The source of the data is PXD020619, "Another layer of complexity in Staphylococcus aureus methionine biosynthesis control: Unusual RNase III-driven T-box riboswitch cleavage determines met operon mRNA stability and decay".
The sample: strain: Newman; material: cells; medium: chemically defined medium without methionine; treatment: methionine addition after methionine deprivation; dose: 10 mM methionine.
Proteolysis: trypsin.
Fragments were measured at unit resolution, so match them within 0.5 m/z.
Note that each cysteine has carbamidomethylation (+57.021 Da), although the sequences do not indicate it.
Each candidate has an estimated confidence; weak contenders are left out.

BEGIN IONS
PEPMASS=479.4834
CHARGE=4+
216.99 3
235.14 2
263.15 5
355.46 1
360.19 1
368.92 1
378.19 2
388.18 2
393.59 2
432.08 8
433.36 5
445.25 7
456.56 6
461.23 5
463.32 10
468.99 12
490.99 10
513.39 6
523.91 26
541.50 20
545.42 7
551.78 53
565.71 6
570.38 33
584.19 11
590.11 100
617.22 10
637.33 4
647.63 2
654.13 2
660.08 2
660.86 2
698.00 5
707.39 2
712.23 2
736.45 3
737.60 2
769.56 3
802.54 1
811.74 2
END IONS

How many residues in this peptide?
It has 15 residues.

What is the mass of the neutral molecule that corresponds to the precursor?
1913.904 Da [(m/z − 1.00728) × 4].

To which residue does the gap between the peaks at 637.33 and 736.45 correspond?
A gap of 99.12 fits valine (V), residue mass 99.07.

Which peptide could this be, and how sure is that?
FDDDEDKWKVIETFK (confidence 99%)

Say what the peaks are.
mz,ion
637.33,y5
736.45,y6
432.08,y10+++
769.56,y12++
513.39,y12+++
551.78,y13+++
263.15,b2
541.50,b13+++
468.99,y11-H2O+++
737.60,y6 isotope

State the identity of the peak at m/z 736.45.
The signal at m/z 736.45 corresponds to y6, namely the last 6 residues (VIETFK), charge 1+.